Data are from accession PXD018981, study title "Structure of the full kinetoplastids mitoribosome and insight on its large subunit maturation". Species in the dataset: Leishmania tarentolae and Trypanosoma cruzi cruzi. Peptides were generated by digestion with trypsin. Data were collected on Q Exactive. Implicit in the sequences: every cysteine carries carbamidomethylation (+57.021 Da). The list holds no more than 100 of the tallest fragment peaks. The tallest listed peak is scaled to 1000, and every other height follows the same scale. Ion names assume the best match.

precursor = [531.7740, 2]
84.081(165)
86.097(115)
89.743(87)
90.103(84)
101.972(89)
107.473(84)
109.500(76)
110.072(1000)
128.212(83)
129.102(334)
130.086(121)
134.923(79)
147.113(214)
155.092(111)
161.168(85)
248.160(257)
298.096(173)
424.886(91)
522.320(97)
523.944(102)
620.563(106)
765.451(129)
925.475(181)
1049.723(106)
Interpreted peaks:
* 147.113 = y1
* 248.160 = y2
* 765.451 = y6
* 925.475 = y7
* 298.096 = b2
* 129.102 = y1-H2O
* 130.086 = y1-NH3
* 84.081 = Imm-K-NH3
* 86.097 = Imm-L/I
* 110.072 = Imm-H
First choice: HCLFKETK (0.99)
PTMs: only the fixed ones | Chemical formula: C47H75N13O13S | Monoisotopic mass: 1061.5328 Da | Mass error: +0.6 ppm | Intensity explained: 68% | Bond coverage: 4 of 7 | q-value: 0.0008 | Order not shown by the fragments: L3-E6